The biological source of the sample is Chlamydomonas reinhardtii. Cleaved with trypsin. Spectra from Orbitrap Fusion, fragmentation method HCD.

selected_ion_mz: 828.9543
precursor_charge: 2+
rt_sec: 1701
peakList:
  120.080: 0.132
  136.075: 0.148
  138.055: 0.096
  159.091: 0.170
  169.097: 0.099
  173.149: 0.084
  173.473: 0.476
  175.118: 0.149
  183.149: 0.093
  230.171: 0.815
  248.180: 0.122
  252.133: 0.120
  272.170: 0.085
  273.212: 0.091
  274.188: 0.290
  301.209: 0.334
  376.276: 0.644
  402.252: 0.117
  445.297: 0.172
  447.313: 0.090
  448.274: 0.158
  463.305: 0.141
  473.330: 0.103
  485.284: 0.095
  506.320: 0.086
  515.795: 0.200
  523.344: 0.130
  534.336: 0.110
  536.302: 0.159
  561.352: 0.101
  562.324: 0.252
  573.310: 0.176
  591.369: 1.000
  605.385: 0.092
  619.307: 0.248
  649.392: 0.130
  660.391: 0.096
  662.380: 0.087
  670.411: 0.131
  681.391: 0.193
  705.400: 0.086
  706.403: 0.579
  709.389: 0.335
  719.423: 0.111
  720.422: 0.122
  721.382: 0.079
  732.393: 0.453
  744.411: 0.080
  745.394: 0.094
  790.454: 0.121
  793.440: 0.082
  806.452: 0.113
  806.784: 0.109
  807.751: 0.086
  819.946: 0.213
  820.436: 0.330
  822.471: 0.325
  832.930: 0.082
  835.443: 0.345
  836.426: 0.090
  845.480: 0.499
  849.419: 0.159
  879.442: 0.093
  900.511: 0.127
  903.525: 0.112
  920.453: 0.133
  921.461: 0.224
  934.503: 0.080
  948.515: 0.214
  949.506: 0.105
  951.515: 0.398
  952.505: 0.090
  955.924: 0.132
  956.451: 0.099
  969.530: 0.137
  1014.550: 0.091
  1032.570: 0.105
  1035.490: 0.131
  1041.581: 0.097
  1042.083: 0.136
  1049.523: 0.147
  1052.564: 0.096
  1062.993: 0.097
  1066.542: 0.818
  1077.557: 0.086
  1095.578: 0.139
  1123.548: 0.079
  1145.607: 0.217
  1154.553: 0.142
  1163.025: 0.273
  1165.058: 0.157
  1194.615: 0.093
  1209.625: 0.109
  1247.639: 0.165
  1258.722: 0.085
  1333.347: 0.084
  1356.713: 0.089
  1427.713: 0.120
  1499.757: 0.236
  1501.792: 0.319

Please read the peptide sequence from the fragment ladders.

At charge 2+, a precursor m/z of 828.9543 gives a neutral mass of 1655.894 Da.

y series, C-terminal end first, starting from the mass of water plus a proton (19.018):
y1 376.276: +357.258 = K(+229.16)
y2 463.305: +87.029 = S
y3 534.336: +71.031 = A
y4 591.369: +57.033 = G
y5 706.403: +115.034 = a gap consistent with D
y6 835.443: +129.040 = E
y7 948.515: +113.072 = L/I
y8 1095.578: +147.063 = F
y9 1209.625: +114.047 = N
y10 1356.713: +147.088 = F
Intact peptide (MH+) less the final y ion: 300.19 = A with the terminal +229.16

The b ions, taken from the N-terminus, build up from a proton (1.007):
b1 301.209: +300.202 = A with the terminal +229.16
b2 448.274: +147.065 = F
b3 562.324: +114.050 = N
b4 709.389: +147.065 = F
b5 822.471: +113.082 = L/I
b6 951.515: +129.044 = E
b7 1066.542: +115.027 = a gap consistent with D
b8 1123.548: +57.006 = G
Beyond the last b ion, up to the whole peptide (MH+, less water): 515.34 = an unassigned stretch

From these steps alone: (tmt)-AFNFLE{115.027}GASK(tmt). Mass does not tell L from I, so L stands for either.

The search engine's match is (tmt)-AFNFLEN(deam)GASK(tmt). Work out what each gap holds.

N(deam) accounts for the 115.027 gap (calc. 115.027).
Its calculated mass is 1655.892 Da, and the precursor gives 1655.894.

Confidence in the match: firm, 99%
Fragment assignments:
y1	376.276
y2	463.305
y3	534.336
y4	591.369
y5	706.403
y6	835.443
y7	948.515
y8	1095.578
y9	1209.625
y10	1356.713
b1	301.209
b2	448.274
b3	562.324
b4	709.389
b5	822.471
b6	951.515
b7	1066.542
b8	1123.548
b9	1194.615
y2-H2O	445.297
y8-H2O	1077.557
b6-NH3	934.503
b7-NH3	1049.523
a1	273.212
a4	681.391
parent-H2O++	819.946
parent-NH3++	820.436
imm. F	120.080
intact tag	230.171